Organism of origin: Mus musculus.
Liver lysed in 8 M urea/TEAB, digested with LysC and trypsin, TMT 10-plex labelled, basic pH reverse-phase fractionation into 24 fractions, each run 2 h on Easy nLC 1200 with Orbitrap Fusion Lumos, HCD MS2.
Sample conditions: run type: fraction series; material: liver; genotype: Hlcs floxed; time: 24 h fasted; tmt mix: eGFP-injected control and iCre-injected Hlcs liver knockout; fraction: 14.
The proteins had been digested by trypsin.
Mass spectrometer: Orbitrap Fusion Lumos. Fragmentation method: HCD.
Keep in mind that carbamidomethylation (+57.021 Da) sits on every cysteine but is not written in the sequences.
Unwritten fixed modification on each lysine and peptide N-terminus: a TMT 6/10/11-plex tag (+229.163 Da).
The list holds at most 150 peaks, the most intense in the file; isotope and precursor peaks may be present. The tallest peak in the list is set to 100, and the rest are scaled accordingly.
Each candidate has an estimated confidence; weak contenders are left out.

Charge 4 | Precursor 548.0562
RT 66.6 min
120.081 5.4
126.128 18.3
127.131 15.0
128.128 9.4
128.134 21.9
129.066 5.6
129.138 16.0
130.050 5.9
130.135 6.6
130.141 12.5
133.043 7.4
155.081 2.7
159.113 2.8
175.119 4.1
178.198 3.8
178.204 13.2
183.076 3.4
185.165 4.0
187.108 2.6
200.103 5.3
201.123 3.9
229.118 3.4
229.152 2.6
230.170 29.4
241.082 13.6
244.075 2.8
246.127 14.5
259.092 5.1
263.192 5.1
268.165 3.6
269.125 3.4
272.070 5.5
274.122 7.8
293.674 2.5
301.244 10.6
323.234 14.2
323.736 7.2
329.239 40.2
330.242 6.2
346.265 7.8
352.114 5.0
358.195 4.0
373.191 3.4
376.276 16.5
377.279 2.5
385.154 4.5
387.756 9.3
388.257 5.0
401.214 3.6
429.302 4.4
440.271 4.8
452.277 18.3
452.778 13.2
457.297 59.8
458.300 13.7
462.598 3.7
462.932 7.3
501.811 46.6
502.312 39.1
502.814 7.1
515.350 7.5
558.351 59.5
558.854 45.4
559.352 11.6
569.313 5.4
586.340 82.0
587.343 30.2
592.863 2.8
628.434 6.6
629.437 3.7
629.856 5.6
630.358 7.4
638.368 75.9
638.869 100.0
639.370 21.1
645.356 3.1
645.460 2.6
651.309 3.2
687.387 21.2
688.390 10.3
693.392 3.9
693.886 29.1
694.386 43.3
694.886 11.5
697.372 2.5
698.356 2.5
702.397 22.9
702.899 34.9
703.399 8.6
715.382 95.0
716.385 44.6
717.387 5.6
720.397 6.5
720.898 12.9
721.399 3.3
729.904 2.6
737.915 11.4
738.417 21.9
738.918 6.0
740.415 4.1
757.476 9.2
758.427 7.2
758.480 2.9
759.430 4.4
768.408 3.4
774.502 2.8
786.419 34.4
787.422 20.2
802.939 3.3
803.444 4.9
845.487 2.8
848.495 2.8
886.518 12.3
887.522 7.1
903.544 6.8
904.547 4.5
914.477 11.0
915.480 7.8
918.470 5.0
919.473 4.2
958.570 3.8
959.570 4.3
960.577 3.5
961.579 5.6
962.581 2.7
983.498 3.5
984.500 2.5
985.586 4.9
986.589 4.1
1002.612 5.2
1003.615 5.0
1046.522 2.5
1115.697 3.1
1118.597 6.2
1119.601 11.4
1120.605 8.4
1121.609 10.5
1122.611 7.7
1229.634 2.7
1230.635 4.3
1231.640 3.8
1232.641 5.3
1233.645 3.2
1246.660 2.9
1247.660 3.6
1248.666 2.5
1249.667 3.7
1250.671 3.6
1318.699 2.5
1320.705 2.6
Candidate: VQEEAQCLVEELRK - secure, 99%
Elemental formula: C88[13C]8H163N23[15N]2O30S
Calculated mass: 2188.1927 Da
Mass error: +1.3 ppm
Matched intensity: 82%
Bonds covered: 12 of 13
Marked peaks:
126.128  reporter
127.131  reporter
128.128  reporter
128.134  reporter
129.138  reporter
130.135  reporter
130.141  reporter
133.043  imm. C(cam)
200.103  internal AQ
201.123  internal VE-CO
229.118  internal VE
230.170  cleaved tag
241.082  internal EE-H2O
246.127  internal CL-CO
259.092  internal EE
274.122  internal CL
301.244  a1
323.234  y3 2+
323.736  y3 2+ isotope
329.239  b1
330.242  b1 isotope
373.191  internal CLV
376.276  y1
377.279  y1 isotope
387.756  y4 2+
388.257  y4 2+ isotope
429.302  a2
440.271  b2-NH3
452.277  y5 2+
452.778  y5 2+ isotope
457.297  b2
458.300  b2 isotope
501.811  y6 2+
502.312  y6 2+ isotope
502.814  y6 2+ 2nd isotope
515.350  y2-NH3
558.351  y7 2+
558.854  y7 2+ isotope
559.352  y7 2+ 2nd isotope
569.313  b3-NH3
586.340  b3
587.343  b3 isotope
628.434  y3-NH3
629.437  y3-NH3 isotope
629.856  y8-NH3 2+
630.358  y8-NH3 2+ isotope
638.368  y8 2+
638.869  y8 2+ isotope
639.370  y8 2+ 2nd isotope
645.460  y3
687.387  a4
688.390  a4 isotope
693.392  y9-H2O 2+
693.886  y9-NH3 2+
694.386  y9-NH3 2+ isotope
694.886  y9-NH3 2+ 2nd isotope
697.372  b4-H2O
698.356  b4-NH3
702.397  y9 2+
702.899  y9 2+ isotope
703.399  y9 2+ 2nd isotope
715.382  b4
716.385  b4 isotope
717.387  b4 2nd isotope
737.915  y10 2+
757.476  y4-NH3
758.427  a5
758.480  y4-NH3 isotope
759.430  a5 isotope
768.408  b5-H2O
774.502  y4
786.419  b5
787.422  b5 isotope
886.518  y5-NH3
887.522  y5-NH3 isotope
903.544  y5
904.547  y5 isotope
914.477  b6
915.480  b6 isotope
985.586  y6-NH3
986.589  y6-NH3 isotope
1002.612  y6
1003.615  y6 isotope
1115.697  y7